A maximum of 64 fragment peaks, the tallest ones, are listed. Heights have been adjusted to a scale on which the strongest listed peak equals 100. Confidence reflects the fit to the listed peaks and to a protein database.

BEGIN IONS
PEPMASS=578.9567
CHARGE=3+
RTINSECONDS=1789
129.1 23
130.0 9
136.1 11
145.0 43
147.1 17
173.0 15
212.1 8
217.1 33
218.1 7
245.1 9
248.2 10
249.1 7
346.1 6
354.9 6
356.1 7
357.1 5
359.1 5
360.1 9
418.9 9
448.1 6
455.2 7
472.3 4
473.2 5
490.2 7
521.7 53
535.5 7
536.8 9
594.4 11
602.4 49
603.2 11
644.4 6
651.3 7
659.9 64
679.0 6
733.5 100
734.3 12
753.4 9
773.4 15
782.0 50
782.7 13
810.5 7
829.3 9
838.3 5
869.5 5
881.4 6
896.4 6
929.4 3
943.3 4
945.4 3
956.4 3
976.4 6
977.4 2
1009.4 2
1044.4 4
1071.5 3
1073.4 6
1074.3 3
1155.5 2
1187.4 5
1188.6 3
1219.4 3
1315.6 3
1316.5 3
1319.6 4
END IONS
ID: TAPFDARFPNQNQTK, 99%
Modified residues: none
Calculated monoisotopic mass: 1733.8485 Da
Intensity explained: 59%
Bonds covered: 9 of 14
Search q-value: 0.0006
Stretches of unproven order: T1-A2, A6-R7, P9-Q11, N12-Q13
Ions assigned: 147.1 [y_1] | 248.2 [y_2] | 490.2 [y_4] | 829.3 [y_7] | 976.4 [y_8] | 602.4 [y_10 2+] | 659.9 [y_11 2+] | 733.5 [y_12 2+] | 782.0 [y_13 2+] | 521.7 [y_13 3+] | 173.0 [b_2] | 129.1 [y_1-H2O] | 359.1 [y_3-NH3] | 472.3 [y_4-H2O] | 473.2 [y_4-NH3] | 145.0 [a_2] | 977.4 [y_8 M+1]

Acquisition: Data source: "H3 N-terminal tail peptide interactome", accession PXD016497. Sample origin: Xenopus laevis. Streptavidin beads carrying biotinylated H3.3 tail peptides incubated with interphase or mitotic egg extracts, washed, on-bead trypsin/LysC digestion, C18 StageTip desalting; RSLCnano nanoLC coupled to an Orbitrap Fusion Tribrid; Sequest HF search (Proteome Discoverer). Experimental condition: material: egg extract; extract: biotinylated H3.3 N-terminal tail peptide pull-down, streptavidin beads. Enzymatic digestion was performed using trypsin. Fragmentation method: HCD. Fragment tolerance: 0.5 m/z.